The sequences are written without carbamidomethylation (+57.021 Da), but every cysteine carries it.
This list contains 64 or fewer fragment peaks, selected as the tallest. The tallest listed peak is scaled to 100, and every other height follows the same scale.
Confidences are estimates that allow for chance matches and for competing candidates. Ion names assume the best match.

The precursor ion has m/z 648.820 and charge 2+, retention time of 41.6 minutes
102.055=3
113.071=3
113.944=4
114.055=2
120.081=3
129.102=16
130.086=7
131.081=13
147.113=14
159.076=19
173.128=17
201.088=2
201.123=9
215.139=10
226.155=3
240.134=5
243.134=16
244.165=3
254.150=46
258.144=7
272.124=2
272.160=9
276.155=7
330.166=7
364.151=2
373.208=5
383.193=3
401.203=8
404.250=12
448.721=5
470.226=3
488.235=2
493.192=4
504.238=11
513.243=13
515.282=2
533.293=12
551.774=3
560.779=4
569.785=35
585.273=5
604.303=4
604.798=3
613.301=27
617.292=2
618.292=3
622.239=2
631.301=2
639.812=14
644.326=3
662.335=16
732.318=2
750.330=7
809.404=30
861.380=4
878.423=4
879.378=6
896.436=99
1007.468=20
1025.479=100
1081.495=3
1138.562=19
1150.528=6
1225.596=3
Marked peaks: 102.055 is immonium E | 120.081 is immonium F | 129.102 is y1-18 | 130.086 is y1-17 | 131.081 is a2 | 147.113 is y1 | 159.076 is b2 | 173.128 is int. SI-28 | 201.123 is int. SI | 215.139 is int. IE-28 | 243.134 is int. IE | 244.165 is a3 | 254.150 is b3-18 | 258.144 is y2-18 | 272.160 is b3 | 276.155 is y2 | 330.166 is int. SIE | 364.151 is int. ESF | 373.208 is a4 | 383.193 is b4-18 | 401.203 is b4 | 404.250 is y3 | 448.721 is y7^2 | 470.226 is b5-18 | 488.235 is b5 | 493.192 is int. ESFE | 504.238 is y8-18^2 | 513.243 is y8^2 | 515.282 is y4-18 | 533.293 is y4 | 560.779 is y9-18^2 | 569.785 is y9^2 | 613.301 is y10^2 | 617.292 is b6-18 | 639.812 is precursor-18^2 | 644.326 is y5-18 | 662.335 is y5 | 809.404 is y6 | 878.423 is y7-18 | 896.436 is y7 | 1007.468 is y8-18 | 1025.479 is y8 | 1138.562 is y9 | 1150.528 is b10 | 1225.596 is y10
Suggested sequence: ASIESFEEKEK
Match confidence: secure, 99%
Modified residues: none
Elemental formula: C56H89N13O22
Precursor neutral mass: 1295.625 Da
Residues whose order the peaks leave open: none

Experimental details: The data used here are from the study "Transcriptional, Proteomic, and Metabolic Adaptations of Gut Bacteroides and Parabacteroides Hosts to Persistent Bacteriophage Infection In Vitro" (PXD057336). enzyme=trypsin. Fragmentation was carried out by HCD, with Orbitrap Exploris 480 as the instrument.